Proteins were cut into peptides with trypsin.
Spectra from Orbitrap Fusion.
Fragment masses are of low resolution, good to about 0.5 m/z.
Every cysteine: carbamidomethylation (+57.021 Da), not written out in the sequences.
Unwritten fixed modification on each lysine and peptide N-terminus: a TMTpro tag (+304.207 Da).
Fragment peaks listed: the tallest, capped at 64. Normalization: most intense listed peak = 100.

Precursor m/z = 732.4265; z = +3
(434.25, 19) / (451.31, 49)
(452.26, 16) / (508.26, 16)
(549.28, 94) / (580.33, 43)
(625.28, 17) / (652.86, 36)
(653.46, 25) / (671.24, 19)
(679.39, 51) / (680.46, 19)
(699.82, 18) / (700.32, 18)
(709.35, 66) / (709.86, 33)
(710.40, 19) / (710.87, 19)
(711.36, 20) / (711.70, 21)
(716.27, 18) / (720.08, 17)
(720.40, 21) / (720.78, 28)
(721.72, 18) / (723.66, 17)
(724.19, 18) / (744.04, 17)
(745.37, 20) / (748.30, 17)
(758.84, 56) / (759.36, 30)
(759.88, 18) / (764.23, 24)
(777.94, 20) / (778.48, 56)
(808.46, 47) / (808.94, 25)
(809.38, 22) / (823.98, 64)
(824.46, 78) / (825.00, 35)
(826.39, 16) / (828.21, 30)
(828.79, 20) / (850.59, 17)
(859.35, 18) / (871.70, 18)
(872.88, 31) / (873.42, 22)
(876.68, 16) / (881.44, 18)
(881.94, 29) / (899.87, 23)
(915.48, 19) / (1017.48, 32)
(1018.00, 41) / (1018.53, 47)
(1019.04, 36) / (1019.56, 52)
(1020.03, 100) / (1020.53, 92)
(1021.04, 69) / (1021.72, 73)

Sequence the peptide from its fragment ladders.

Precursor m/z 732.4265 at 3+ works out to 2194.258 Da neutral mass.

The y ladder begins at 19.018 (water plus a proton) and is read from the C-terminus:
y1 451.31: +432.29 = K(+304.21)
y2 580.33: +129.02 = E
y3 679.39: +99.06 = V
y4 778.48: +99.09 = V
From the last y ion up to MH+: 1416.78 = a gap, left open

b ions read from the N-terminal end; the starting point is a proton (1.007):
b1 434.25: +433.24 = E with the terminal +304.21
b2 549.28: +115.03 = D

Across the two ladders, b 549.28 to the complement of y 778.48: 868.51 = a gap, left open

Putting the steps together: ED[gap 868.51]VVEK. This is not a full sequence.

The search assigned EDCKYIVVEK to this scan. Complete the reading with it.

The gap of 868.51 is C(+57.02)K(+304.21)YI, calculated 868.480.
Whole peptide: calculated 2194.249 Da, measured 2194.258.

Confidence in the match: secure
Peak annotations: 434.25: b1, 451.31: y1, 452.26: y1 13C, 549.28: b2, 580.33: y2, 652.86: b5++, 679.39: y3, 680.46: y3 13C, 709.86: b6++, 744.04: y7++, 758.84: b7++, 778.48: y4, 808.46: b8++, 824.46: y8++, 872.88: b9++, 881.44: y9++